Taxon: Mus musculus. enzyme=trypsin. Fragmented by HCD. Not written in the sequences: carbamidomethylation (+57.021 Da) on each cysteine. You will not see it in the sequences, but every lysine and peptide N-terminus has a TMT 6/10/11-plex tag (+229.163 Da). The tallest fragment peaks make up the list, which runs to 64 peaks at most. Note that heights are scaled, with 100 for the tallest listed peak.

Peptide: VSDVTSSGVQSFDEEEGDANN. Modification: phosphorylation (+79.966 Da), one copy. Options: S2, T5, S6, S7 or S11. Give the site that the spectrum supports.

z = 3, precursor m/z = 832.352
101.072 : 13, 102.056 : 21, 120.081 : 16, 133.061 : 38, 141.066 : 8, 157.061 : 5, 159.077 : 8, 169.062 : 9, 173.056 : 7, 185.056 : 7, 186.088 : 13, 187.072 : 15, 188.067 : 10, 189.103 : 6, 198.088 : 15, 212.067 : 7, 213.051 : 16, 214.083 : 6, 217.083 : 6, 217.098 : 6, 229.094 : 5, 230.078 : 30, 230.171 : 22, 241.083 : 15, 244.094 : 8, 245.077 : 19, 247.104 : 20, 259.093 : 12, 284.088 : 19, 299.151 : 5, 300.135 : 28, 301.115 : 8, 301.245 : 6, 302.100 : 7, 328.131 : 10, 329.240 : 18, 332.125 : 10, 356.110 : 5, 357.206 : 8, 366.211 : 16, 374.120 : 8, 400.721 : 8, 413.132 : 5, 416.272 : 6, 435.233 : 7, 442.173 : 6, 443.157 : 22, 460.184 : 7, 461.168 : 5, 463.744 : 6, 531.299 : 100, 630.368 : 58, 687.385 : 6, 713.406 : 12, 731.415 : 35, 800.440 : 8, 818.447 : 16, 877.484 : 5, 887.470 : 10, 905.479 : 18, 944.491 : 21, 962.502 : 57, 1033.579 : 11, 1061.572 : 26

Putting the modification on S11 matches b7 at 905.479, b8 at 962.502 and b9 at 1061.572; putting it on S7 does not. The signal assigned to b7 at 905.479, b8 at 962.502 and b9 at 1061.572 is compatible with S11 and not with S6. When tested against b5 at 731.415, b8 at 962.502 and b9 at 1061.572, the placement at S11 holds and the placement at T5 does not. The answer is S11, corresponding to VSDVTSSGVQS[Phospho]FDEEEGDANN.

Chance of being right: 99%
Fragment matches:
133.06  y1
247.10  y2
329.24  b1
416.27  b2
531.30  b3
630.37  b4
731.42  b5
818.45  b6
905.48  b7
962.50  b8
1061.57  b9
229.09  y2-H2O
230.08  y2-NH3
301.12  y3-NH3
713.41  b5-H2O
800.44  b6-H2O
887.47  b7-H2O
944.49  b8-H2O
301.25  a1
877.48  a7
1033.58  a9
159.08  int(EG-CO)
169.06  int(EG-H2O)
173.06  int(GD)
186.09  int(AN)
187.07  int(EG)
217.08  int(DE-CO)
241.08  int(EE-H2O)
244.09  int(GDA)
245.08  int(DE)
259.09  int(EE)
284.09  int(EGD-H2O)
302.10  int(EGD)
356.11  int(DEE-H2O)
374.12  int(DEE)
101.07  immonium Q
102.06  immonium E
120.08  immonium F
230.17  tag ion